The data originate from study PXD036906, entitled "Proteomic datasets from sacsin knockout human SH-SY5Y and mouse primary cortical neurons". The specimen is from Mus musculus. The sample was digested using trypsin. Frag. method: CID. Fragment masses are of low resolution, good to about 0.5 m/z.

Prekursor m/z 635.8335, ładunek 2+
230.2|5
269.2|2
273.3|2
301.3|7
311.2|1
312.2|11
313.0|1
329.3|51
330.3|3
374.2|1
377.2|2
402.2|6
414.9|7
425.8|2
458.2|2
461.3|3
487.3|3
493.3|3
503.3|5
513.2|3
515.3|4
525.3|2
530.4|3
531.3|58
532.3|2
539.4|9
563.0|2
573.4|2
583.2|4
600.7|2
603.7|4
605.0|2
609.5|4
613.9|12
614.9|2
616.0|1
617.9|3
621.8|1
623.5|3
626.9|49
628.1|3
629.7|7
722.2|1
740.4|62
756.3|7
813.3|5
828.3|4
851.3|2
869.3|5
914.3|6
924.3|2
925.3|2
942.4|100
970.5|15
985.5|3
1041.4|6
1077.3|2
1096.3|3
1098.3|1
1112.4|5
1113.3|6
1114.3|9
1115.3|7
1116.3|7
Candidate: (tmt)-ATEPQGEPGR
Assignment confidence: 0.99
Modified residues: a TMT 6/10/11-plex tag on the N-terminus; Monoisotopic mass: 1269.6516 Da; Error: +0.7 ppm; Intensity explained: 71%; Bond coverage: 6 of 9; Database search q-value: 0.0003; Protein match: Rab11 family-interacting protein 5 (Rab11fip5, Q6ZQ33); Location: 714-723; Observed mass: 1269.652 Da
Peak assignments:
mz,ion
329.3,y3
458.2,y4
515.3,y5
740.4,y7
869.3,y8
970.5,y9
301.3,b1
402.2,b2
531.3,b3
756.3,b5
813.3,b6
942.4,b7
312.2,y3-NH3
513.2,b3-H2O
924.3,b7-H2O
273.3,a1
503.3,a3
626.9,prec-H2O++
532.3,b3 iso1